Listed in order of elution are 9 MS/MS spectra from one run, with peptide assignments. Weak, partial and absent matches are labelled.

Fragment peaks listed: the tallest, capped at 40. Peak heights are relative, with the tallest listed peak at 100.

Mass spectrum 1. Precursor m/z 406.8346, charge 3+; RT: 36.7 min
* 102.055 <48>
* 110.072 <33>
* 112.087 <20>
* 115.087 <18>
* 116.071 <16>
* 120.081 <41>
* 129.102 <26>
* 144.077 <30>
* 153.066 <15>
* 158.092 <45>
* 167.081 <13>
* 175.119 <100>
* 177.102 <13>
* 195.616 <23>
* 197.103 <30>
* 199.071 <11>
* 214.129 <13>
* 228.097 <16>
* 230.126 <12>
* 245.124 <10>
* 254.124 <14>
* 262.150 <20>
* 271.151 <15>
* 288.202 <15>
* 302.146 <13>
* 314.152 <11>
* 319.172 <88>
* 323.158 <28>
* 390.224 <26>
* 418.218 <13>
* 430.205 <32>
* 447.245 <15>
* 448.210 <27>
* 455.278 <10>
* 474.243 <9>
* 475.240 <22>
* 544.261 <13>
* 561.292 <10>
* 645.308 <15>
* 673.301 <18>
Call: GRGFGS[Phospho]EEGSR (confidence 0.99)
Mods: phosphorylation on S6
Cleavages seen: 8 of 10
From protein: RNA-binding protein 8A (RBM8A, Q9Y5S9)
Ion assignments: 175.119 (y1), 262.150 (y2), 319.172 (y3), 448.210 (y4), 214.129 (b2), 271.151 (b3), 418.218 (b4), 475.240 (b5), 158.092 (y1-17), 245.124 (y2-17), 302.146 (y3-17), 430.205 (y4-18), 197.103 (b2-17), 254.124 (b3-17), 544.261 (b6-98), 673.301 (b7-98), 390.224 (a4), 447.245 (a5), 102.055 (Imm-E), 112.087 (Imm-R-17), 120.081 (Imm-F)

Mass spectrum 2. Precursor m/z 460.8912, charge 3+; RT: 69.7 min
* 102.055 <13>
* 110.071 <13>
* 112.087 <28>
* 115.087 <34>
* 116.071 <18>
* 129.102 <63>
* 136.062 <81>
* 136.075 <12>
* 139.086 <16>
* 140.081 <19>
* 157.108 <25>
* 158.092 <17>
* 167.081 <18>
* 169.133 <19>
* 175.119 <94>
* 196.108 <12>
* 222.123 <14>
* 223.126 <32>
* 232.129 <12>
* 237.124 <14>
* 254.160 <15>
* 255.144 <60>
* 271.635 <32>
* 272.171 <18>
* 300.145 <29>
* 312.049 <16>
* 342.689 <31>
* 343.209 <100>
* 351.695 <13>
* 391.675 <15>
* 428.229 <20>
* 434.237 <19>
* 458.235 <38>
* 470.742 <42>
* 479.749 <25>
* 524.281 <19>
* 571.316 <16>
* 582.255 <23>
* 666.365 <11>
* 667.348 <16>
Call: RRC[Carbamidomethyl]S[Phospho]GLLDAPR (confidence 0.99)
Mods: carbamidomethylation on C3 and phosphorylation on S4
Cleavages seen: 7 of 10
From protein: Microtubule-associated serine/threonine-protein kinase 2 (MAST2, Q6P0Q8)
Ion assignments: 175.119 (y1), 272.171 (y2), 343.209 (y3), 458.235 (y4), 571.316 (y5), 157.108 (b2(2+)), 237.124 (b3(2+)), 158.092 (y1-17), 254.160 (y2-18), 255.144 (y2-17), 271.635 (b4-98(2+)), 300.145 (b5-98(2+)), 470.742 (b8-98(2+)), 428.229 (prec-98(3+)), 112.087 (Imm-R-17)

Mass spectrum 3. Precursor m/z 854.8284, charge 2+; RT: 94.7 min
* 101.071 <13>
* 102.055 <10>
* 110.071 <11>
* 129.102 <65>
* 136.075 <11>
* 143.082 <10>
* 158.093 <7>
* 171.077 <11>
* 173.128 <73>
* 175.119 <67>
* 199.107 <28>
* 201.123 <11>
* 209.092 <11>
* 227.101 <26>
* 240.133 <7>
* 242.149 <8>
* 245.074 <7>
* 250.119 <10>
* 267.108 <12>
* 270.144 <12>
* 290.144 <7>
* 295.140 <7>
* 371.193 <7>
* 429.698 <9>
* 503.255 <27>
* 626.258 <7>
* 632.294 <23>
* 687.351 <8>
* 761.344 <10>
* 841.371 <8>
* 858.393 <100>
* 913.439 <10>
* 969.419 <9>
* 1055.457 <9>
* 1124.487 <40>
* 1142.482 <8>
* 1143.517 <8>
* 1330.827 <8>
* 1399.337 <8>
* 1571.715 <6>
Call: TVS[Phospho]TSS[Phospho]QPEENVDR (confidence 0.60); else TVS[Phospho]TS[Phospho]SQPEENVDR (confidence 0.15); else TVSTS[Phospho]S[Phospho]QPEENVDR (confidence 0.10); else TVST[Phospho]SS[Phospho]QPEENVDR (confidence 0.10)
From protein: Tyrosine-protein kinase ABL2 (ABL2, P42684)
Ion assignments (best match): 175.119 (y1), 290.144 (y2), 503.255 (y4), 632.294 (y5), 761.344 (y6), 858.393 (y7), 429.698 (y7(2+)), 201.123 (b2), 158.093 (y1-17), 841.371 (y7-17), 969.419 (y8-17), 270.144 (b3-98), 371.193 (b4-98), 173.128 (a2), 199.107 (int. PE-28), 209.092 (int. PE-18), 227.101 (int. PE), 101.071 (Imm-Q), 102.055 (Imm-E)

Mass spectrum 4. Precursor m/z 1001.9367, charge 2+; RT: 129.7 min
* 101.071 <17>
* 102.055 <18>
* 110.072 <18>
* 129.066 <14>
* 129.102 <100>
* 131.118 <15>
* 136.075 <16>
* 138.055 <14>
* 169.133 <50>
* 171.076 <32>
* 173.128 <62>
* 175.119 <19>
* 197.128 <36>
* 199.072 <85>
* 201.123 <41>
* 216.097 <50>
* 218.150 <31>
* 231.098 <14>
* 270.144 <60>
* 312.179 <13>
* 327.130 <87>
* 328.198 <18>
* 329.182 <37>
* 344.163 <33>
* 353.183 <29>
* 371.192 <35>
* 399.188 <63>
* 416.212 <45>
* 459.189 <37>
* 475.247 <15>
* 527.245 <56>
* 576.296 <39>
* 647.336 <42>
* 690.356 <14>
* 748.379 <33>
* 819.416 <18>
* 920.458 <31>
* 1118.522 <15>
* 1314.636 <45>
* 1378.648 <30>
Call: SLS[Phospho]EQPVM[Oxidation]DTATATEQAK (confidence 0.80); else S[Phospho]LSEQPVM[Oxidation]DTATATEQAK (confidence 0.15)
From protein: Negative elongation factor E (NELFE, P18615)
Ion assignments (best match): 218.150 (y2), 475.247 (y4), 576.296 (y5), 647.336 (y6), 748.379 (y7), 819.416 (y8), 920.458 (y9), 1378.648 (y13), 201.123 (b2), 129.102 (y1-18), 328.198 (y3-18), 329.182 (y3-17), 1118.522 (y11-64), 270.144 (b3-98), 399.188 (b4-98), 527.245 (b5-98), 173.128 (a2), 344.163 (int. PVM[Oxidation]), 459.189 (int. PVM[Oxidation]D), 101.071 (Imm-Q), 102.055 (Imm-E)

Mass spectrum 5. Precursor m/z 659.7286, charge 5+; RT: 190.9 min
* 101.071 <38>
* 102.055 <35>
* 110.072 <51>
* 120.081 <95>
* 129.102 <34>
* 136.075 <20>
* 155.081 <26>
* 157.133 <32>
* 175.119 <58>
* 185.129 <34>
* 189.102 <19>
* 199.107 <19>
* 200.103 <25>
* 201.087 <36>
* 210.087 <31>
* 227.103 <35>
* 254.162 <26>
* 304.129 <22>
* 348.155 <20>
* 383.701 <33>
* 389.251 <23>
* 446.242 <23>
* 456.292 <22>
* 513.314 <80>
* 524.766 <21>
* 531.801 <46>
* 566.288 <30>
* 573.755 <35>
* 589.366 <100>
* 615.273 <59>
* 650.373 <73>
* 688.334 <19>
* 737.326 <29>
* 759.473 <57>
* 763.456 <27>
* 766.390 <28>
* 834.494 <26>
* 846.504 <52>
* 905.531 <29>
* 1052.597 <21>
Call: RPAERSS[Phospho]PGQTPEEGAQALAEFAALHGPALR (confidence 0.70); else RPAERS[Phospho]SPGQTPEEGAQALAEFAALHGPALR (confidence 0.15)
From protein: Tubulin--tyrosine ligase-like protein 12 (TTLL12, Q14166)
Ion assignments (best match): 175.119 (y1), 456.292 (y4), 513.314 (y5), 650.373 (y6), 763.456 (y7), 834.494 (y8), 905.531 (y9), 1052.597 (y10), 254.162 (b2), 573.755 (b10(2+)), 737.326 (b13(2+)), 766.390 (b7-98), 383.701 (b7-98(2+)), 524.766 (b10-98(2+)), 615.273 (b11-18(2+)), 688.334 (b13-98(2+)), 155.081 (int. PG), 157.133 (int. AL-28), 185.129 (int. AL), 199.107 (int. TP), 200.103 (int. AQ), 201.087 (int. AE), 227.103 (int. PE), 348.155 (int. AEF), 101.071 (Imm-Q), 102.055 (Imm-E), 110.072 (Imm-H), 120.081 (Imm-F)

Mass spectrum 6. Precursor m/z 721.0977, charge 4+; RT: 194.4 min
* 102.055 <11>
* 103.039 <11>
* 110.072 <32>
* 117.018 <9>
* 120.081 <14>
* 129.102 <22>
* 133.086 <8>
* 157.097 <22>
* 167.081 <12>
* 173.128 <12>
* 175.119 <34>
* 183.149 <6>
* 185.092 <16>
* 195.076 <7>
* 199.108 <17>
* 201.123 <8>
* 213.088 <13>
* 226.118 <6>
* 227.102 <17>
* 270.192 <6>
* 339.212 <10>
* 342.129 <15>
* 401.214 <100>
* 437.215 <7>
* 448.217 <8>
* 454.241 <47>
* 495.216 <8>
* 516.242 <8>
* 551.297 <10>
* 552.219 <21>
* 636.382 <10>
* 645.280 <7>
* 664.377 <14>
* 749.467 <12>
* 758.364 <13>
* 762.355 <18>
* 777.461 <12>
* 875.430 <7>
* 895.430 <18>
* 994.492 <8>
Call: RLS[Phospho]DPLLPSPEDETGSLVHLEDPER (confidence 0.99)
Mods: phosphorylation on S3
Cleavages seen: 11 of 24
From protein: Protein phosphatase Slingshot homolog 1 (SSH1, Q8WYL5)
Ion assignments: 175.119 (y1), 401.214 (y3), 516.242 (y4), 645.280 (y5), 758.364 (y6), 895.430 (y7), 448.217 (y7(2+)), 994.492 (y8), 270.192 (b2), 552.219 (b4), 762.355 (b6), 875.430 (b7), 339.212 (b3-98), 454.241 (b4-98), 551.297 (b5-98), 664.377 (b6-98), 777.461 (b7-98), 157.097 (int. PS-28), 167.081 (int. PS-18), 173.128 (int. SL-28), 185.092 (int. PS), 199.108 (int. PE-28), 201.123 (int. SL), 213.088 (int. DP), 227.102 (int. PE), 342.129 (int. PED), 495.216 (int. HLED), 102.055 (Imm-E), 110.072 (Imm-H)

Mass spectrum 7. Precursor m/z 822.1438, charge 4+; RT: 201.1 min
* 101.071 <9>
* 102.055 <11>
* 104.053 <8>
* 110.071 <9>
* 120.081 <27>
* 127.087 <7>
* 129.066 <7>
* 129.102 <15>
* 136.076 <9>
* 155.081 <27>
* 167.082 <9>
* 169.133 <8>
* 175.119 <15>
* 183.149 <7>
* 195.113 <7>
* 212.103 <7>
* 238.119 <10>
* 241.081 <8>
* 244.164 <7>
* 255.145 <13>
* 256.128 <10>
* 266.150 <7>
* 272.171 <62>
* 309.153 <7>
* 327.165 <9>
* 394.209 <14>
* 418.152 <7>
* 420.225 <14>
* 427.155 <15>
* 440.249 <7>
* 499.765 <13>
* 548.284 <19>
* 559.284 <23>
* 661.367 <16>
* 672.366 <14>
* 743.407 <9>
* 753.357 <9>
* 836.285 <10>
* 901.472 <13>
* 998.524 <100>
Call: QSS[Phospho]PSTNAALPGPPAQLMDSSAVPGTALGTEPR (confidence 0.35); else QS[Phospho]SPSTNAALPGPPAQLMDSSAVPGTALGTEPR (confidence 0.10); else QSSPS[Phospho]TNAALPGPPAQLMDSSAVPGTALGTEPR (confidence 0.10)
Ion assignments (best match): 175.119 (y1), 272.171 (y2), 559.284 (y5), 672.366 (y6), 743.407 (y7), 901.472 (y9), 998.524 (y10), 499.765 (y10(2+)), 255.145 (y2-17), 836.285 (b8-17), 101.071 (a1), 127.087 (int. PG-28), 155.081 (int. PG), 195.113 (int. PP), 238.119 (int. PGT-18), 256.128 (int. PGT), 266.150 (int. PPA), 327.165 (int. PGTA), 394.209 (int. PPAQ), 420.225 (int. PGPPA), 440.249 (int. PGTAL), 548.284 (int. PGPPAQ), 102.055 (Imm-E), 104.053 (Imm-M)

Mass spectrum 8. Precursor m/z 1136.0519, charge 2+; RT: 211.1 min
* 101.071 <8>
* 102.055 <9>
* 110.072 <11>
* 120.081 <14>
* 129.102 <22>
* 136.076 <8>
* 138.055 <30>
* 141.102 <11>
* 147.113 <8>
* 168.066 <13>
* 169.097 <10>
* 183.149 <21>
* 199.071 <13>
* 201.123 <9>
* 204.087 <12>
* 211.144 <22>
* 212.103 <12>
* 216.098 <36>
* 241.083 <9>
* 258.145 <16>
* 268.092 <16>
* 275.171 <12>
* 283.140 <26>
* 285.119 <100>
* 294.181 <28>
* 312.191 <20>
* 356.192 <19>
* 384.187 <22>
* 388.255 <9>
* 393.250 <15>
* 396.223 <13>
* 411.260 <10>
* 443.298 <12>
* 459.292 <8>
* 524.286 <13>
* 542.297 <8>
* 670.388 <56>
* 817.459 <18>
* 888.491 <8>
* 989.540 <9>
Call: SQSVPLT[Phospho]VMMQTAFPNALQK (confidence 0.50); else SQS[Phospho]VPLTVMMQTAFPNALQK (confidence 0.40)
From protein: DNA-binding protein RFX7 (RFX7, Q2KHR2)
Ion assignments (best match): 147.113 (y1), 275.171 (y2), 388.255 (y3), 459.292 (y4), 670.388 (y6), 817.459 (y7), 888.491 (y8), 989.540 (y9), 216.098 (b2), 129.102 (y1-18), 258.145 (y2-17), 199.071 (b2-17), 285.119 (b3-18), 384.187 (b4-18), 183.149 (int. PL-28), 211.144 (int. PL), 212.103 (int. PN), 283.140 (int. PNA), 396.223 (int. PNAL), 524.286 (int. PNALQ), 101.071 (Imm-Q), 120.081 (Imm-F)

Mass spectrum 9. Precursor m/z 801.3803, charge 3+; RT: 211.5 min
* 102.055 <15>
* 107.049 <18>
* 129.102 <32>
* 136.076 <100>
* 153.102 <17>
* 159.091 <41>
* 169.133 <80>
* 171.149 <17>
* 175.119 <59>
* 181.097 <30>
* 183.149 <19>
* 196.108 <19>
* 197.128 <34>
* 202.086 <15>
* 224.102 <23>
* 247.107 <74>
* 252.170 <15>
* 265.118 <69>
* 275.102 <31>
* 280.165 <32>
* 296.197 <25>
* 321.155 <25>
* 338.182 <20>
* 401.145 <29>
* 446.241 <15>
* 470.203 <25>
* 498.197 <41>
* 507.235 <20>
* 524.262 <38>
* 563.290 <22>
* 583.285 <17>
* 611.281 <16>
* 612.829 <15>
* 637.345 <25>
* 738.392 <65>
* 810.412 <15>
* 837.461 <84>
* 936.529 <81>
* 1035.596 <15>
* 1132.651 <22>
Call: EYGS[Phospho]PLKAYT[Phospho]PVVVTLWYR (confidence 0.80); else EYGSPLKAY[Phospho]T[Phospho]PVVVTLWYR (confidence 0.05); else EYGS[Phospho]PLKAY[Phospho]TPVVVTLWYR (confidence 0.05)
From protein: Cyclin-dependent kinase 11B (CDK11B, P21127)
Ion assignments (best match): 175.119 (y1), 338.182 (y2), 524.262 (y3), 637.345 (y4), 738.392 (y5), 837.461 (y6), 936.529 (y7), 1035.596 (y8), 1132.651 (y9), 321.155 (y2-17), 507.235 (y3-17), 275.102 (b2-18), 102.055 (a1), 265.118 (a2), 169.133 (int. PV-28), 197.128 (int. PV), 296.197 (int. PVV), 136.076 (Imm-Y), 159.091 (Imm-W)

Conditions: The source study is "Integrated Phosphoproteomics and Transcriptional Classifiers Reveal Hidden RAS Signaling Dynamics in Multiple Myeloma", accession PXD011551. The sample under study is from Homo sapiens. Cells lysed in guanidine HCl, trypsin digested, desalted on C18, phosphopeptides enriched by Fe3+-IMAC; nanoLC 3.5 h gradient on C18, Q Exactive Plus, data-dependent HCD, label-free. Sample details: health: multiple myeloma; strain: MM.1S; extract: phosphopeptide enrichment (Fe3+-IMAC). The enzyme used for digestion was trypsin. The fragmentation method was HCD, and the measurements were made on Q Exactive Plus.